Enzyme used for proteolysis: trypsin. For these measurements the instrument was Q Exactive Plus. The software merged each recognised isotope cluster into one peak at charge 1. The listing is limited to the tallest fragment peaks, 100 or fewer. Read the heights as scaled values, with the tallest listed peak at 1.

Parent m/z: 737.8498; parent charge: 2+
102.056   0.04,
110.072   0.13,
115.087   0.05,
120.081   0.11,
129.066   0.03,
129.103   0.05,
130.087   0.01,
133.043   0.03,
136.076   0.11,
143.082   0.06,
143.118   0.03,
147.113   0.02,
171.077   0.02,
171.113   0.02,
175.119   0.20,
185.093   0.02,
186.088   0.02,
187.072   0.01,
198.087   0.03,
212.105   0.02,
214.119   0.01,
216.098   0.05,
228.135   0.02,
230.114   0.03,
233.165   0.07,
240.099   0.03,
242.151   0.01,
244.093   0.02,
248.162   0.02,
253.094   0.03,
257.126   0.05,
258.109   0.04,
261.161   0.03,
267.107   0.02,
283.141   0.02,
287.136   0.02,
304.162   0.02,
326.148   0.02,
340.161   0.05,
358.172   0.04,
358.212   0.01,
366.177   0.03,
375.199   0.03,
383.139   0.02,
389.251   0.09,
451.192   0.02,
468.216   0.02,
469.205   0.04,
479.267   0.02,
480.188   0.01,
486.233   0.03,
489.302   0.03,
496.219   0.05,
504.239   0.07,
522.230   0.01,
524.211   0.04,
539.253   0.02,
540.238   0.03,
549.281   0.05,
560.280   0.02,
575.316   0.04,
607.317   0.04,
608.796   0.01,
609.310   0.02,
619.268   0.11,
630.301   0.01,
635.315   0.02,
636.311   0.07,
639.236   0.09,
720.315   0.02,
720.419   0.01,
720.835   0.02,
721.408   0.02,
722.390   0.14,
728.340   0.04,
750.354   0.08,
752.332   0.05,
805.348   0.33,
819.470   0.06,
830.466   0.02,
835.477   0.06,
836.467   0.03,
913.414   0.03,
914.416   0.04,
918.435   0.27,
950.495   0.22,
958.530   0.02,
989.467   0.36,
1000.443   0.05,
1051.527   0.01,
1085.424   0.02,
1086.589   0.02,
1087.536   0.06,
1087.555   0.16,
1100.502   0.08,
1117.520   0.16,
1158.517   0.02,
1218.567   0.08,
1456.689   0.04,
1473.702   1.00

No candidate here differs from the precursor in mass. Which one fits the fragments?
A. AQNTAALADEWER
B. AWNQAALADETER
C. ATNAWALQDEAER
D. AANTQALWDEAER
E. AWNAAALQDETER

The answer is D.

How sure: near certain
Identified fragments: [(989.467, "y8"), (805.348, "y6"), (918.435, "y7"), (175.119, "y1"), (1117.520, "y9"), (619.268, "y5"), (1100.502, "b10"), (1218.567, "y10"), (504.239, "y4"), (143.082, "b2"), (340.161, "b4-H2O"), (257.126, "b3"), (115.087, "a2"), (102.056, "imm E"), (469.205, "b5-NH3"), (358.172, "b4"), (240.099, "b3-NH3"), (486.233, "b5"), (375.199, "y3"), (540.238, "b6-NH3"), (539.253, "b6-H2O"), (304.162, "y2"), (287.136, "y2-NH3"), (468.216, "b5-H2O")]